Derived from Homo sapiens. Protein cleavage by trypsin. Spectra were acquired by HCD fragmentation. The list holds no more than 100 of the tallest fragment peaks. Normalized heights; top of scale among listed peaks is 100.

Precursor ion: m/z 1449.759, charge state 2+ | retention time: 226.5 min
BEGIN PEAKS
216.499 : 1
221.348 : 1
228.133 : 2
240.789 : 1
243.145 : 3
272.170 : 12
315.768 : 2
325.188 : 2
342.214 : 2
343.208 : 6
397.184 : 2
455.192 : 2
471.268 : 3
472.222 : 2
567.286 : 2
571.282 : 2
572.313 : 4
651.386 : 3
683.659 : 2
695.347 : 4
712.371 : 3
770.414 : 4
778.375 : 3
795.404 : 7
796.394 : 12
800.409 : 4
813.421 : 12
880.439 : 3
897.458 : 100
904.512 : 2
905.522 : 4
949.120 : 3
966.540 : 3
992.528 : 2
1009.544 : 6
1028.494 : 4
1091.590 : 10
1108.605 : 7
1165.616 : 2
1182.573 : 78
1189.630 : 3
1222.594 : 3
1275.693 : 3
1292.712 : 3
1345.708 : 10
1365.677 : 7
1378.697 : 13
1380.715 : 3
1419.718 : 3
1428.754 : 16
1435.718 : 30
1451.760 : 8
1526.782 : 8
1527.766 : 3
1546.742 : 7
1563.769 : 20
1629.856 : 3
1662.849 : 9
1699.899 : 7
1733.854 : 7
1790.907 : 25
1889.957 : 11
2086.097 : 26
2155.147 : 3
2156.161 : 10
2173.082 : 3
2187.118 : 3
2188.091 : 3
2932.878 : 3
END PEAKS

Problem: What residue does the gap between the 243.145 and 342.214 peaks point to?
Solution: Delta = 99.069; match: valine (V) (residue mass 99.068).

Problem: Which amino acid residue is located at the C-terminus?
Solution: R = arginine.

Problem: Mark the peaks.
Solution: y2 +PR (272.170) | y3 +A (343.208) | y4 +Q (471.268) | y5 +T (572.313) | y7 +PM (800.409) | y8 +P (897.458) | y9 +M (1028.494) | y11 +PG (1182.573) | y13 +PV (1378.697) | y14 +G (1435.718) | y15 +Q (1563.769) | y16 +V (1662.849) | y17 +A (1733.854) | y18 +G (1790.907) | y19 +V (1889.957) | y21 +PV (2086.097) | y22 +T (2187.118) | b2 +[+43.0058]-KA (243.145) | b3 +V (342.214) | b8 (712.371) | b9 +T (813.421) | b11 +PV (1009.544) | b12 +V (1108.605) | b13 +G (1165.616) | y8-NH3 (880.439) | y15-NH3 (1546.742) | b3-NH3 (325.188) | b6-NH3 (567.286) | b8-NH3 (695.347) | b9-H2O (795.404) | b9-NH3 (796.394) | b11-NH3 (992.528) | b12-NH3 (1091.590) | b19-NH3 (1699.899) | int VQ (228.133)

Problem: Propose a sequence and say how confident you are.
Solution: [+43.0058]-KAVQGGGATPVVGAVQGPVPGMPPMTQAPR (near certain)

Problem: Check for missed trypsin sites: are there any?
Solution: Yes; the enzyme missed 1, after K1.

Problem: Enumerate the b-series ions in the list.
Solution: b2, b3, b8, b9, b11, b12 and b13.

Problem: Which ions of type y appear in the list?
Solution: y2, y3, y4, y5, y7, y8, y9, y11, y13, y14, y15, y16, y17, y18, y19, y21 and y22.

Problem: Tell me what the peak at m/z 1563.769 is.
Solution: That peak, m/z 1563.769, is y15: the last 15 residues (QGPVPGMPPMTQAPR), charge 1+.